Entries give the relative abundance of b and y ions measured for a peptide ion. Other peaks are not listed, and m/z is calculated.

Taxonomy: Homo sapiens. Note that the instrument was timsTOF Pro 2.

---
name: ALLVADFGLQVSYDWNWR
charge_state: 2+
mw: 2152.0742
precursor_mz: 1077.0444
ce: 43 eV
mz: [298.2125,1423.6753,361.1983,661.3205,397.2809,1125.5112,1492.7682,583.3450,1026.4427,1127.6459,939.4108,1253.5698]
intensity: [100.0,93.6,87.9,86.3,77.4,72.6,47.6,46.8,37.1,26.6,25.8,8.9]
annotation: ["b3","y11","y2","y4","b4","y8","b14","b6","y7","b11","y6","y9"]

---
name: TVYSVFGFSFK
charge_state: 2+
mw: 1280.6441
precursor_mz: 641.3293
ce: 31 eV
mz: [451.2187,732.3715,1180.6038,831.4399,585.3031,697.3555,1081.5353,754.3770,918.4720]
intensity: [100.0,93.1,89.6,87.4,85.1,85.1,85.1,52.9,21.8]
annotation: ["b4","y6","y10","y7","y5","b6","y9","b7","y8"]

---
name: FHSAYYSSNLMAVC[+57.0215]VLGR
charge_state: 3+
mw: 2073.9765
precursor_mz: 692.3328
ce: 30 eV
mz: [444.2929,372.1666,774.4291,585.7643,703.3920,352.1996,285.1346,529.2224,604.3235,905.4695,769.3304,1170.5215,1057.4374]
intensity: [100.0,97.5,94.9,82.2,74.5,72.6,70.1,63.0,60.5,36.3,19.1,12.7,6.4]
annotation: ["y4","b3","y7","b10++","y6","y6++","b2","b9++","y5","y8","b6","b10","b9"]